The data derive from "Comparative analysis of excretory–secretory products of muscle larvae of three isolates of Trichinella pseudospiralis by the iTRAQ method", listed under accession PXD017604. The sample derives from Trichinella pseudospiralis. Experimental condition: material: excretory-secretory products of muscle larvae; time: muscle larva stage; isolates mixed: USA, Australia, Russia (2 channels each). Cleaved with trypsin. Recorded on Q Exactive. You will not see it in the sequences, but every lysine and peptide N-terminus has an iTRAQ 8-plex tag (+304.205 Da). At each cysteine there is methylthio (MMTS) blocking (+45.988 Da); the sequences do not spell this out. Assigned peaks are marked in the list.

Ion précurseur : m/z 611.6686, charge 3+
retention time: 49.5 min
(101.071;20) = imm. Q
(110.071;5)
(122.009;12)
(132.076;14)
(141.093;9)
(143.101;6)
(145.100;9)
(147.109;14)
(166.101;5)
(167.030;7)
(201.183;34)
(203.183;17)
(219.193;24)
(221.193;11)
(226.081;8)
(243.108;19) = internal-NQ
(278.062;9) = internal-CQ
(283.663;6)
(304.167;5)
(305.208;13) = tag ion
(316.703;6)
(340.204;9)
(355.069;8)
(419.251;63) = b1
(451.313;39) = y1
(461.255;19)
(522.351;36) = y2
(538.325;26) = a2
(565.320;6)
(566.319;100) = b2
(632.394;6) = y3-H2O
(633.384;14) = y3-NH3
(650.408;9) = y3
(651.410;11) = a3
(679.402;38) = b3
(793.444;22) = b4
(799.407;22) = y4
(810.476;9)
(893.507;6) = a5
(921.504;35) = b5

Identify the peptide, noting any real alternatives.
NFINQLCQAK
Match confidence: 99%

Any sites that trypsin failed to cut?
None.

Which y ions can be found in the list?
y1, y2, y3 and y4.